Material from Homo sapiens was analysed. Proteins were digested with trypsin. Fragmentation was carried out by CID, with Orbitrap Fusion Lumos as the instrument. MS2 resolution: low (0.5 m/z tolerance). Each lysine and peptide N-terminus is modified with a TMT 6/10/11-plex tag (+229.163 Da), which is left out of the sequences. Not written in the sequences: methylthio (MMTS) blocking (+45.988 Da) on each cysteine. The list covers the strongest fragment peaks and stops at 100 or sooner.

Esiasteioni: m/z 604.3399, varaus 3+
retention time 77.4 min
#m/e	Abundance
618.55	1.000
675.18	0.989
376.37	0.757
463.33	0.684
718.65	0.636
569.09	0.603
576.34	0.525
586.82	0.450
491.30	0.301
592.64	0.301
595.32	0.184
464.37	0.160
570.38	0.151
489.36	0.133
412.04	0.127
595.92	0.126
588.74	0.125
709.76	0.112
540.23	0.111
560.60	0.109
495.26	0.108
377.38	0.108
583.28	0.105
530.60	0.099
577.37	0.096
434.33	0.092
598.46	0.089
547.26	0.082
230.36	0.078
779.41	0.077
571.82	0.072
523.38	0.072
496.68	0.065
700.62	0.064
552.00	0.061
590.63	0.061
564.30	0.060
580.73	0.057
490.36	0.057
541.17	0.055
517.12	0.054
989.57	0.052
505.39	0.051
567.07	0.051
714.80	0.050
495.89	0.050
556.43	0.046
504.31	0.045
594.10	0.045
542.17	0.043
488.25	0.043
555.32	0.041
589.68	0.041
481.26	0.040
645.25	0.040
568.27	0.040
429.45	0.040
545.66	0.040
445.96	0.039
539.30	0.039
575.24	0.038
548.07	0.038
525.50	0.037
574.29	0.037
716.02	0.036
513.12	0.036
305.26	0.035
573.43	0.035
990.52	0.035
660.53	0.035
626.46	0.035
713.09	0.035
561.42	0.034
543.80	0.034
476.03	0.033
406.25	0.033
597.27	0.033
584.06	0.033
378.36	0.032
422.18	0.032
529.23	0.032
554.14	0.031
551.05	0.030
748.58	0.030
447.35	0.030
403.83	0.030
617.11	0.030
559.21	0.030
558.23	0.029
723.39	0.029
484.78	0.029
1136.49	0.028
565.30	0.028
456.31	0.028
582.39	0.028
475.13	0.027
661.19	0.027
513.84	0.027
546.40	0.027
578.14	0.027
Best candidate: EESFGPIM[Oxidation]VISK
Conf.: 0.99
Modified residues: oxidation on M8; Molecular formula: C76[13C]8H137N15[15N]2O24S; Bonds covered: 8 of 11; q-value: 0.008; From protein: Mitochondrial 10-formyltetrahydrofolate dehydrogenase (ALDH1L2, Q3SY69); Measured neutral mass: 1809.998 Da; Order not shown by the fragments: E1-E2, F4-G5, P6-I7
What each peak is: y(1) at 376.37; y(1) iso1 at 377.38; y(5)^2+ at 412.04; y(2) at 463.33; y(2) iso1 at 464.37; b(2) at 488.25; b(7)^2+ at 495.26; a(3) at 547.26; b(8)^2+ at 569.09; b(3) at 575.24; y(3) at 576.34; y(3) iso1 at 577.37; prec-H2O^3+ at 598.46; b(9)^2+ at 618.55; b(10)^2+ or y(4) at 675.18; b(11)-H2O^2+ or b(11)-NH3^2+ at 709.76; b(11)^2+ at 718.65; b(5) at 779.41; b(7) at 989.57; b(7) iso1 at 990.52; b(8) at 1136.49